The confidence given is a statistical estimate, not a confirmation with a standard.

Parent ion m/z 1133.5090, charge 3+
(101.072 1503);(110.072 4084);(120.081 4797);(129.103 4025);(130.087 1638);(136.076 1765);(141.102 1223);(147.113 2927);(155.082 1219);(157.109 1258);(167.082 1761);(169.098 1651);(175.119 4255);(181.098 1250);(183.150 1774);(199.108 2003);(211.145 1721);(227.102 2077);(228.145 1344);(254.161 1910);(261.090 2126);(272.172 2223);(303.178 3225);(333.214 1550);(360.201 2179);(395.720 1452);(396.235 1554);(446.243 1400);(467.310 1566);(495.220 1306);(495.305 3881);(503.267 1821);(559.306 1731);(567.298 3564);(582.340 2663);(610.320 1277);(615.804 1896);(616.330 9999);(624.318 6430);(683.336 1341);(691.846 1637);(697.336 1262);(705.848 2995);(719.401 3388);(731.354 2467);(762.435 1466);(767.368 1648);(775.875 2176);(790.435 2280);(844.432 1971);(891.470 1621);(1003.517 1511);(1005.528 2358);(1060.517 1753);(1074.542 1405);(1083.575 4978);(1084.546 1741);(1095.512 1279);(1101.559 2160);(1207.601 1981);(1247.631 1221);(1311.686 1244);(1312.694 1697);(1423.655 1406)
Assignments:
Q immonium: 101.072
H immonium: 110.072
F immonium: 120.081
y1-H2O: 129.103
y1-NH3: 130.087
Y immonium: 136.076
internal AP-CO: 141.102
y1: 147.113
internal GP: 155.082
internal AP: 169.098
internal PT-H2O: 181.098
internal PT: 199.108
internal PE: 227.102
b2: 228.145
y3: 333.214
b7++: 360.201
b8++: 395.720
b4: 396.235
b9++: 446.243
a5: 467.310
b5: 495.305
b10++: 503.267
y5: 559.306
b11++: 567.298
b6: 582.340
b12-NH3++: 615.804
y6: 616.330
b12++: 624.318
b13-NH3++: 697.336
b13++: 705.848
b7: 719.401
y7: 731.354
a8: 762.435
b15-H3PO4++: 775.875
b8: 790.435
y8: 844.432
b9: 891.470
b10: 1005.528
y10: 1060.517
y11: 1207.601
b12: 1247.631
y13: 1423.655
Top hit: RAPAVSHATNQNYAS(ph)PTESEFSELDGPESVK
Confidence: very high, 98%
Modified residues: phosphorylation on S15
Formula: C141H217N40O56P
Theoretical neutral mass: 3397.5100 Da
Bond coverage: 20 of 30
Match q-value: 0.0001
Taxon: Neurospora crassa
Observed mass: 3397.505 Da

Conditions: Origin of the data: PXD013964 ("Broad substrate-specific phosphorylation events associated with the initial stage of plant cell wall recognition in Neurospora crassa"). The biological source of the sample is Neurospora crassa. Sample conditions: strain: FGSC 2489; genotype: wild type; medium: Vogel's salts, pre-grown on 2% sucrose; treatment: cellobiose; dose: 0.5%; time: 2 minute; extract: IMAC phosphopeptide enrichment. The enzyme used for digestion was trypsin. The mass spectrometer used for acquisition was Q Exactive.